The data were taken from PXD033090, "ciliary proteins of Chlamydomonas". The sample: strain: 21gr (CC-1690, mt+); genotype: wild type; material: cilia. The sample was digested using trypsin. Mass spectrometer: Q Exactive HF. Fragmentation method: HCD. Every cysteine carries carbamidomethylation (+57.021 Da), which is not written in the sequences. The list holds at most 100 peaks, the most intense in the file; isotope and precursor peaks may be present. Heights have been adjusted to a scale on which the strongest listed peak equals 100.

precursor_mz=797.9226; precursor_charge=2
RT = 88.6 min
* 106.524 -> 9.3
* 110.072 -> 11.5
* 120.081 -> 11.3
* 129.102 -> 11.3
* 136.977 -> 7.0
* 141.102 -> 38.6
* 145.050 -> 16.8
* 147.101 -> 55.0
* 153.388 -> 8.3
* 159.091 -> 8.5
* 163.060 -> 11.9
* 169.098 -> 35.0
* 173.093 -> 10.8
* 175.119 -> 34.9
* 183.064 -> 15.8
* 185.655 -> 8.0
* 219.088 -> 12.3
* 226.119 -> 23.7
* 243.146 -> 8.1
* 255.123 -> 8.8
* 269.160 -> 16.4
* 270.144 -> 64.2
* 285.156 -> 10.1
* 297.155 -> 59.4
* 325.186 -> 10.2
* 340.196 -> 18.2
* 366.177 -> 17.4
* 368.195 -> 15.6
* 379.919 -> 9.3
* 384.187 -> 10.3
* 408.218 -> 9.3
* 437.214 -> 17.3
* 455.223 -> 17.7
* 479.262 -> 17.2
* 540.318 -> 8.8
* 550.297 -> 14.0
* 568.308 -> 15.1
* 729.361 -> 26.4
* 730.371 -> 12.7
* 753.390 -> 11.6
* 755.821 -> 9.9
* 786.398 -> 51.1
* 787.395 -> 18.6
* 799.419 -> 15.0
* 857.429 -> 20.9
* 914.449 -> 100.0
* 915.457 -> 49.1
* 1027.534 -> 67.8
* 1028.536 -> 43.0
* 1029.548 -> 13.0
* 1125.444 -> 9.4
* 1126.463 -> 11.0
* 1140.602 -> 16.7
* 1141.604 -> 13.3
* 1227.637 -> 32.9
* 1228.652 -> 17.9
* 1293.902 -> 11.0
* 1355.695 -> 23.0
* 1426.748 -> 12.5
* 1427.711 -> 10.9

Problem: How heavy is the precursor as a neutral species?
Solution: (m/z − 1.00728) × 2 = 1593.831 Da.

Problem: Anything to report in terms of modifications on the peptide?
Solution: Nope.

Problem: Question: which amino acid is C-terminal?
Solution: R (arginine).

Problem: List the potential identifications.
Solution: APAGASIIGAGPPGTAMR (0.99)

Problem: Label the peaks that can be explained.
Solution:
- 141.102: a2
- 169.098: b2
- 173.093: internal TA
- 175.119: y1
- 226.119: internal PAG
- 269.160: a4
- 297.155: b4
- 340.196: a5
- 368.195: b5
- 384.187: internal PAGAS
- 437.214: b6-H2O
- 455.223: b6
- 550.297: b7-H2O
- 568.308: b7
- 729.361: y7
- 753.390: y17-H2O++
- 786.398: y8
- 787.395: y8 M+1
- 857.429: y9
- 914.449: y10
- 915.457: y10 M+1
- 1027.534: y11
- 1028.536: y11 M+1
- 1029.548: y11 M+2
- 1140.602: y12
- 1141.604: y12 M+1
- 1227.637: y13
- 1355.695: y15
- 1426.748: y16

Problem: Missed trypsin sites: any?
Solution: Missed sites: 0.

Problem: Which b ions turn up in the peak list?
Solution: b2, b4, b5, b6 and b7.

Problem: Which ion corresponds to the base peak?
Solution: The m/z 914.449 peak is y10, meaning the last 10 residues (GAGPPGTAMR), charge 1+.

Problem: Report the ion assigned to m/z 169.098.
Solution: The peak at m/z 169.098 comes from b2, that is, the first 2 residues (AP), charge 1+.